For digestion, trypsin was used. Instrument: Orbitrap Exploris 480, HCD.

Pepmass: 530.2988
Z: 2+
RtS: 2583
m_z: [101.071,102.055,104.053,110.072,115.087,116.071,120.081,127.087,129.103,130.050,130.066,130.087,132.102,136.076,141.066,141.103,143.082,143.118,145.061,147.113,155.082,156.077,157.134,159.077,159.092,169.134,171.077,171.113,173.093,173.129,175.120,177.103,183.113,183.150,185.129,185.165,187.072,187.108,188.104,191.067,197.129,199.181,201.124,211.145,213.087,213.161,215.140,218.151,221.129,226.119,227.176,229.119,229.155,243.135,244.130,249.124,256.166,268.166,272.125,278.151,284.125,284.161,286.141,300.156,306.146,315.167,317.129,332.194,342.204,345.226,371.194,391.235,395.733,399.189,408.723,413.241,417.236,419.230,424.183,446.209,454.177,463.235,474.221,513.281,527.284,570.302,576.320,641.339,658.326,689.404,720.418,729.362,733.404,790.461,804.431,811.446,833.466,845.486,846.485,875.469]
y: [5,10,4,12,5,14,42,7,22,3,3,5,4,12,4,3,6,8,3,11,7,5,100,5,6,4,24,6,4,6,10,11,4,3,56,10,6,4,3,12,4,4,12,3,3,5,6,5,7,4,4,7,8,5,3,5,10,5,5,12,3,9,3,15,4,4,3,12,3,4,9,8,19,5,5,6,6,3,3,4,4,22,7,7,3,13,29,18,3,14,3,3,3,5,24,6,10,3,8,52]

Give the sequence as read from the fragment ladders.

The precursor sits at m/z 530.2988 with charge 2+, so the neutral mass is 1058.583 Da.

The y-ion series, read from the C-terminus, with a start of 19.018 (water plus a proton):
y1 147.113: +128.095 = K
y2 218.151: +71.038 = A
y3 332.194: +114.043 = N
y4 463.235: +131.041 = M
y5 576.320: +113.085 = L/I
y6 689.404: +113.084 = L/I
y7 804.431: +115.027 = D
y8 875.469: +71.038 = A
From the final y ion to the whole peptide (MH+): 184.12 = tentatively A + L/I, order unknown

The b-ion series, read from the N-terminus, with a start of 1.007 (one proton):
b2 185.129: +184.122 = tentatively A + L/I, order unknown
b3 256.166: +71.037 = A
b4 371.194: +115.028 = D

The steps fix <gap 184.122>ADLLMNAK, where a mass stands for residues that they leave open. Read L as L or I.

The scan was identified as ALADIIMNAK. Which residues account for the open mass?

AL weighs 184.121, for the gap of 184.122.
The whole peptide comes to 1058.579 Da, against 1058.583 measured.

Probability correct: 0.99
What each peak is:
104.053: Imm-M
129.103: y1-H2O
130.087: y1-NH3
147.113: y1
157.134: a2
185.129: b2
201.124: y2-NH3
218.151: y2
256.166: b3
300.156: internal LAD
315.167: y3-NH3
317.129: internal MNA
332.194: y3
342.204: internal DII
371.194: b4
413.241: internal LADI
446.209: y4-NH3
463.235: y4
576.320: y5
689.404: y6
804.431: y7
875.469: y8